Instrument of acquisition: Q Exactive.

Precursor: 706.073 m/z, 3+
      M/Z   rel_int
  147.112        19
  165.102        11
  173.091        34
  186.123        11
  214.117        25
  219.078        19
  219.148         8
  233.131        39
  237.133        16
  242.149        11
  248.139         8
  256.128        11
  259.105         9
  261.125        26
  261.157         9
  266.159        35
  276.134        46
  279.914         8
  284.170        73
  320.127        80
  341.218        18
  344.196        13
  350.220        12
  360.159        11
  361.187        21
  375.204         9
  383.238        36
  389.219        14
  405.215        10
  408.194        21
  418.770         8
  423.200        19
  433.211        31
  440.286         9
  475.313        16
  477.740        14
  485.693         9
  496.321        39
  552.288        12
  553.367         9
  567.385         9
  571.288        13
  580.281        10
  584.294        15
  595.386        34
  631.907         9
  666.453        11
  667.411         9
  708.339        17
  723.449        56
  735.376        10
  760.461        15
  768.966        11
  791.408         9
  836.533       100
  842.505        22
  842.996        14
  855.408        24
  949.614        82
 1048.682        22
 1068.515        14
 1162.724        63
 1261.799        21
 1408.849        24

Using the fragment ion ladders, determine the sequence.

The uncharged mass of the precursor at m/z 706.073 (3+) is 2115.197 Da.

y ions in order from the C-terminus, measured from water plus a proton (19.018):
y1 147.112: +128.094 = K
y2 284.170: +137.058 = H
y3 383.238: +99.068 = V
y4 496.321: +113.083 = L/I
y5 595.386: +99.065 = V
y6 723.449: +128.063 = Q
y7 836.533: +113.084 = L/I
y8 949.614: +113.081 = L/I
y9 1048.682: +99.068 = V
y10 1162.724: +114.042 = N
y11 1261.799: +99.075 = V
y12 1408.849: +147.050 = F
Last y ion to MH+: 707.36 = a gap, not read here

The b series goes from the N-terminus, and its starting value is a proton (1.007):
b2 173.091: +172.084 = possibly A + T
b3 320.127: +147.036 = M(+15.99)
b4 433.211: +113.084 = L/I
b5 580.281: +147.070 = F
b6 708.339: +128.058 = Q
b7 855.408: +147.069 = F
b9 1068.515: +213.107 = possibly G + R, or N + V

What the steps support is (172.084 Da)M(+15.99)LFQFVNVLLQVLVHK; they leave the rest open. Leu and Ile weigh the same, so both are written L.

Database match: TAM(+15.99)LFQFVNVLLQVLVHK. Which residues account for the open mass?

172.084: TA, 172.085 by calculation
The whole peptide comes to 2115.191 Da, against 2115.197 measured.

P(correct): 99%
Labelled peaks:
147.112 y1
284.170 y2
383.238 y3
496.321 y4
595.386 y5
723.449 y6
836.533 y7
418.770 y7^2+
949.614 y8
475.313 y8^2+
1048.682 y9
1162.724 y10
1261.799 y11
1408.849 y12
768.966 y13^2+
842.505 y14^2+
173.091 b2
320.127 b3
433.211 b4
580.281 b5
708.339 b6
855.408 b7
1068.515 b9
266.159 y2-18
760.461 y13-17^2+
256.128 b3-64
791.408 b7-64
405.215 a4
552.288 a5
186.123 internal VN-28
214.117 internal VN
219.078 internal AM(+15.99)
233.131 internal M(+15.99)L-28
237.133 internal VH
242.149 internal LQ
248.139 internal FQ-28
261.125 internal M(+15.99)L
261.157 internal LF
276.134 internal FQ
341.218 internal LQV
350.220 internal LVH
361.187 internal FVN
375.204 internal QFV
389.219 internal LFQ
408.194 internal M(+15.99)LF
423.200 internal FQF
440.286 internal NVLL
842.996 y14^2+ isotope